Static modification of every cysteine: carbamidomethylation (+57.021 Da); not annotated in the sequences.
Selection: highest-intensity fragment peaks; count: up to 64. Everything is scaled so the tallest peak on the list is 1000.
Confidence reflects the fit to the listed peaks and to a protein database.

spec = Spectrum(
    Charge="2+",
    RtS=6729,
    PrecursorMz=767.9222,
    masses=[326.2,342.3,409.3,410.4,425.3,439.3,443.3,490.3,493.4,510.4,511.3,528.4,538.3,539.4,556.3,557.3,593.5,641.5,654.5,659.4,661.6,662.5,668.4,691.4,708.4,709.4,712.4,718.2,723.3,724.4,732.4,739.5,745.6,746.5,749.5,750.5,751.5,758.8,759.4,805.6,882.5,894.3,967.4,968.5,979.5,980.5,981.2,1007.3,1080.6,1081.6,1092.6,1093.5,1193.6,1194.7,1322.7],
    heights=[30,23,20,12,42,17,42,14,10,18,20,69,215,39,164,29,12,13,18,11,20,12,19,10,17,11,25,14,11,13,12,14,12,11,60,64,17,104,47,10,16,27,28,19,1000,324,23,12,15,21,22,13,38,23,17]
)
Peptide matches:
#1 VLETIPGIDIYSSK | 99%
Modified residues: none | Molecular formula: C70H115N15O23 | Theoretical neutral mass: 1533.8290 Da | Error: +0.5 ppm | Bonds covered: 4 of 13 | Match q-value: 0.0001 | From protein: Multidrug resistance protein 1 (CGI_10017999, K1QDF1)
Fragment ions:
mz,ion
342.3,b3
425.3,b4-H2O
443.3,b4
528.4,a5
538.3,b5-H2O
556.3,b5
557.3,b5 iso1
712.4,y6
758.8,parent-H2O^2+
979.5,y9
980.5,y9 iso1
1092.6,y10
1093.5,y10 iso1
1193.6,y11
1194.7,y11 iso1

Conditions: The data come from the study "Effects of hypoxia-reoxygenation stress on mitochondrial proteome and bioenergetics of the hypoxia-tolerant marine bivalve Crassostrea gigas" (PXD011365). The biological material was derived from Magallana gigas. Experimental condition: material: gill mitochondria; extract: phosphoprotein-enriched mitochondrial proteins. Proteolysis was carried out with trypsin. Spectra were acquired by CID fragmentation. MS2 resolution: low (0.5 m/z tolerance).